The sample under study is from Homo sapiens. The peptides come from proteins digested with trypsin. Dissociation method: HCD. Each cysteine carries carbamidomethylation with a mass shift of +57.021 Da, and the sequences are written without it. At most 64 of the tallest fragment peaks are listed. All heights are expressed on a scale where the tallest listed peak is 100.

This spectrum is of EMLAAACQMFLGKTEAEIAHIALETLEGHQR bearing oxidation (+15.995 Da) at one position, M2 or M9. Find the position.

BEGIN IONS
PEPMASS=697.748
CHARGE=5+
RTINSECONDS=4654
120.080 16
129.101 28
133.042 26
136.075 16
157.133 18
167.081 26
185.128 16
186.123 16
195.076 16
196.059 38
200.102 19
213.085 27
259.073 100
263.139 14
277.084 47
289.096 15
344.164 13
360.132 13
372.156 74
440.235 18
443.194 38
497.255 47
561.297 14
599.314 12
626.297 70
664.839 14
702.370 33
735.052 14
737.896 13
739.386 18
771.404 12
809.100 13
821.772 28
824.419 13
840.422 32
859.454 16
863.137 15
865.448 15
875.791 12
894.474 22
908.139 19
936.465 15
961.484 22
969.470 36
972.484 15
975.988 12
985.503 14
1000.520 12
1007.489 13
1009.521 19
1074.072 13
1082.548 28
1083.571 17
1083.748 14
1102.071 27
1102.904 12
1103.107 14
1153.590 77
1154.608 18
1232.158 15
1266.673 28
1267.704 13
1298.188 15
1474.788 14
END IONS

M2 bears the modification, and the peptide is EM[Oxidation]LAAACQMFLGKTEAEIAHIALETLEGHQR. The signal assigned to b2 at 277.084, y24(3+) at 908.139 and y25(3+) at 961.484 is compatible with M2 and not with M9.

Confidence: 99%
Matched peaks:
440.24 → y3 +HQR
497.26 → y4 +G
626.30 → y5 +E
739.39 → y6 +L
840.42 → y7 +T
969.47 → y8 +E
1082.55 → y9 +L
1153.59 → y10 +A
1266.67 → y11 +I
702.37 → y12(2+) +H
1474.79 → y13 +A
737.90 → y13(2+)
894.47 → y16(2+) +AEI
1009.52 → y18(2+) +TE
1102.07 → y20(2+) +GK
735.05 → y20(3+)
1232.16 → y22(2+) +FL
821.77 → y22(3+)
865.45 → y23(3+) +M
908.14 → y24(3+) +Q
961.48 → y25(3+) +C
277.08 → b2 +EM[Oxidation]
1000.52 → y18-18(2+)
213.09 → b2-64
259.07 → b2-18
372.16 → b3-18
443.19 → b4-18
157.13 → internal LA-28
185.13 → internal LA
186.12 → internal GK
289.10 → internal CQ
360.13 → internal ACQ
120.08 → F immonium
133.04 → C(cam) immonium